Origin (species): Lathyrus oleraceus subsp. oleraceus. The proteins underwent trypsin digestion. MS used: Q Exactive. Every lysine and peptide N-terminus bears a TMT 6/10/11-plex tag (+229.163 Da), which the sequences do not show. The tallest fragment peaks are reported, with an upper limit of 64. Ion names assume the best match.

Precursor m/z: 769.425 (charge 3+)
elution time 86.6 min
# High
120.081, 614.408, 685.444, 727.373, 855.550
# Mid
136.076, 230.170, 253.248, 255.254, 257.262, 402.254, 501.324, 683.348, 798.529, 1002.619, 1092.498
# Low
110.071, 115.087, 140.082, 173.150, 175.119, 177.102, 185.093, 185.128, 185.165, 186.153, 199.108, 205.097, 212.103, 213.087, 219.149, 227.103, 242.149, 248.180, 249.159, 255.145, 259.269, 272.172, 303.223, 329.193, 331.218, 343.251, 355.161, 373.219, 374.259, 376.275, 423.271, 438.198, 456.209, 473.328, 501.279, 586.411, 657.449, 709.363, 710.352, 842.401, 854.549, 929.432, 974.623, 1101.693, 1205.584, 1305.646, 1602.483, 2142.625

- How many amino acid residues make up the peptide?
  It has 19 residues.

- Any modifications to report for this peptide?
  No, none.

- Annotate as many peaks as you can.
  175.119 y1, 272.172 y2, 373.219 y3, 501.279 y4, 727.373 y6, 842.401 y7, 929.432 y8, 1092.498 y9, 1205.584 y10, 331.218 b1, 402.254 b2, 501.324 b3, 614.408 b4, 685.444 b5, 798.529 b6, 855.550 b7, 1002.619 b8, 1101.693 b9, 255.145 y2-NH3, 709.363 y6-H2O, 710.352 y6-NH3, 303.223 a1, 374.259 a2, 473.328 a3, 586.411 a4, 657.449 a5, 974.623 a8, 177.102 int. GF-CO, 185.093 int. DP-CO, 185.128 int. LA, 199.108 int. TP, 205.097 int. GF, 213.087 int. DP, 227.103 int. PE, 242.149 int. ALG, 355.161 int. PEQ, 456.209 int. PEQT, 120.081 immonium F, 136.076 immonium Y, 230.170 intact tag

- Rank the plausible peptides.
  TAVLALGFVLYSDPEQTPR (confident)

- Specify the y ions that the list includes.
  y1, y2, y3, y4, y6, y7, y8, y9 and y10.

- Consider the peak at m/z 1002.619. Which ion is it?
  That's b8 at m/z 1002.619, in other words the first 8 residues (TAVLALGF), charge 1+.